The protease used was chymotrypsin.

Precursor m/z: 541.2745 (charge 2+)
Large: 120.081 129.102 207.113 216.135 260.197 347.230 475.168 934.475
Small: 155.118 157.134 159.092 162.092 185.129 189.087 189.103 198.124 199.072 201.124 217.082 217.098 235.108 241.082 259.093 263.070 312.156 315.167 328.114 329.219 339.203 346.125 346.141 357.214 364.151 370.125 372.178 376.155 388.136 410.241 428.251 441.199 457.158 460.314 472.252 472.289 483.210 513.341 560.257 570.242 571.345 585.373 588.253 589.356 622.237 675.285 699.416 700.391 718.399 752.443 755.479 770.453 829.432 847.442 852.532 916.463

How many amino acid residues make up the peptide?
The peptide has 9 residues.

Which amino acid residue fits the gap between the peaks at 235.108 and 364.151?
That is a gap of 129.043, so it matches glutamate (E) (residue mass 129.043).

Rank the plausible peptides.
  FSEEEISKL (almost certain, 99%)

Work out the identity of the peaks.
immonium F 120.08; a_2 207.11; y_3 347.23; int(SK) 216.14; y_8 934.48; y_2 260.20; int(SEEE) 475.17; y_7 847.44; b_2 235.11; int(EE) 259.09; int(EEE) 388.14; b_2-H2O 217.10; y_6 718.40; y_4 460.31; y_5 589.36; int(SE) 217.08; int(EE-H2O) 241.08; y_3-H2O 329.22; int(EEE-H2O) 370.13; y_8-H2O 916.46; y_7-H2O 829.43; int(SEE) 346.13; int(SE-H2O) 199.07; b_3-H2O 346.14; int(SK-H2O) 198.12; int(EEI) 372.18; int(SE-CO) 189.09; y_5-H2O 571.35; int(SEE-H2O) 328.11; y_6-H2O 700.39; b_3 364.15; b_5 622.24; int(IS) 201.12